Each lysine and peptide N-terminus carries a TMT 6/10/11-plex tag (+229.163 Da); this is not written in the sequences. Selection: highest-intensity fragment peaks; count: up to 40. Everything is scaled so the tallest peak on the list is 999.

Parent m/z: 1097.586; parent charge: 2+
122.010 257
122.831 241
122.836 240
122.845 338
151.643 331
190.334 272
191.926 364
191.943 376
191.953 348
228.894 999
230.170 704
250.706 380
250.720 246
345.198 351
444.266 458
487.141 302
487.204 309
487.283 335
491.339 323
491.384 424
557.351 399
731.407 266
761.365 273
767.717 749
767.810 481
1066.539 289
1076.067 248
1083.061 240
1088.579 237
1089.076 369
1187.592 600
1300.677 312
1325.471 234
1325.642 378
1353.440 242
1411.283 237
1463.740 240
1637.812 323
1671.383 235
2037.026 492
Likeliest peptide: DVLSSYLSTSSSSSTSK, very likely
PTMs: only the fixed ones
Formula: C87[13C]8H158N20[15N]2O36
Monoisotopic mass: 2193.1418 Da
Share of listed intensity explained: 29%
Bond coverage: 6 of 16
From protein: Foldase protein PrsA (prsA, A0AAX0K1Y8)
Protein positions: 284-300
Precursor neutral mass: 2193.157 Da
Residues whose order the peaks leave open: S8-K17
Peak labels:
230.170: cleaved tag
1187.592: y10
444.266: b2
557.351: b3
1089.076: p-NH3²⁺
345.198: b1
1637.812: y14
1300.677: y11
731.407: b5
1463.740: y12
1088.579: p-H2O²⁺

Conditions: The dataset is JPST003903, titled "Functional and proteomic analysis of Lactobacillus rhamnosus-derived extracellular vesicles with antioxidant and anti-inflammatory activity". Species sampled: Lacticaseibacillus rhamnosus. The study compares the proteomes of naturally secreted extracellular vesicles (EVs) and artificially generated cell-derived vesicles (CDVs) from a water kefir isolate of Lactobacillus rhamnosus. The vesicle types were also compared in antioxidant and anti-inflammatory cell assays. Six samples were TMT 6-plex labelled and pooled into one LC-MS/MS run. Experimental condition: strain: BS-Pro-8 (KCTC 15876BP); material: bacterial vesicles (extracellular vesicles and cell-derived vesicles, pooled); method: TMT 6-plex, nano-LC C18, Orbitrap Exploris 480; tmt channels: extracellular vesicles and cell-derived vesicles. Enzymatic digestion was performed using trypsin. Fragmentation type: HCD.